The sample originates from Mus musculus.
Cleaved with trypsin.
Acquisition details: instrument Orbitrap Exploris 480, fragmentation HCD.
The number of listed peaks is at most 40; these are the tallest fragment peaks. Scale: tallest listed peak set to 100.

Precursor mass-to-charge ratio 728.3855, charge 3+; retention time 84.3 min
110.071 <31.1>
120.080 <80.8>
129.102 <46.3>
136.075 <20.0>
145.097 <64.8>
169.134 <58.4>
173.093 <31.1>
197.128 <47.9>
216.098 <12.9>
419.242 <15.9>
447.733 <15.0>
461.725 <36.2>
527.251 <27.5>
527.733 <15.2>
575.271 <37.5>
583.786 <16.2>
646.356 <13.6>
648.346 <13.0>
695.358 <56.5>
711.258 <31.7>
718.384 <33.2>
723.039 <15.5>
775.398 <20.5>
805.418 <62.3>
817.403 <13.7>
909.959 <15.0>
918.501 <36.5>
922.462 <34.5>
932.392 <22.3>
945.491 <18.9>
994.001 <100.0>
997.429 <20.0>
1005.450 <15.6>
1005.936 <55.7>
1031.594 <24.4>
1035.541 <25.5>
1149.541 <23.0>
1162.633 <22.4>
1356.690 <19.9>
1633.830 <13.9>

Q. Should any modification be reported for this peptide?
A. No, there is none to report.

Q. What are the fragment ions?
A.
y18^2 994.001
immonium F 120.080
y7 805.418
a2 169.134
y19^3 695.358
b2 197.128
y8 918.501
b18-H2O^2 922.462
y6 718.384
immonium H 110.071
y9 1031.594
y10 1162.633
y12 1356.690
y17^2 945.491
y3 419.242
y16^2 909.959

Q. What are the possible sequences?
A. VPPASVFEGHMLLSGLEPFR (99%)